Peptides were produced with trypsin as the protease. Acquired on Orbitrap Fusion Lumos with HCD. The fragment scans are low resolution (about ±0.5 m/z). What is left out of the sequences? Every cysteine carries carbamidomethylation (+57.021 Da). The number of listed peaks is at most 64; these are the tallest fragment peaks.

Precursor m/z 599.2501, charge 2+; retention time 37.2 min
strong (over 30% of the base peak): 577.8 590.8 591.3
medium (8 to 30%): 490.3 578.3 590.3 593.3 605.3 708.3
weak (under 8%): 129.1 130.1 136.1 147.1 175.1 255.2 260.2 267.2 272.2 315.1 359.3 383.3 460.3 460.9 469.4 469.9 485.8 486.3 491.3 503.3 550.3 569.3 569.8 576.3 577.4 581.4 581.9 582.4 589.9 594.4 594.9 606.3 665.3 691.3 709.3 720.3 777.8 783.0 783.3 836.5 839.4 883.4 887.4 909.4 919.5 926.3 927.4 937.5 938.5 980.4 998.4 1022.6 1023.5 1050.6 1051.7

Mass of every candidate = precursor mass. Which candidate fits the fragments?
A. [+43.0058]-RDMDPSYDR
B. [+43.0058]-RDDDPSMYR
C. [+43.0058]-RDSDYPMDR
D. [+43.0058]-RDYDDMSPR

[+43.0058]-RDYDDMSPR, labeled D. The number of matched b and y ions is 5 for A, 6 for B, 6 for C and 14 for D.

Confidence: 85%
Annotated peaks: imm. Y 136.1, y1 175.1, y2-NH3 255.2, y2 272.2, b2 315.1, y3 359.3, b3-H2O 460.3, y4 490.3, y4+i 491.3, b4-NH3 576.3, prec-H2O(2+) 590.3, b4 593.3, b4+i 594.4, y5 605.3, y5+i 606.3, b5-NH3 691.3, b5 708.3, b5+i 709.3, y6 720.3, b6 839.4, y7 883.4, b7-NH3 909.4, b7 926.3, b7+i 927.4, y8-H2O 980.4, y8 998.4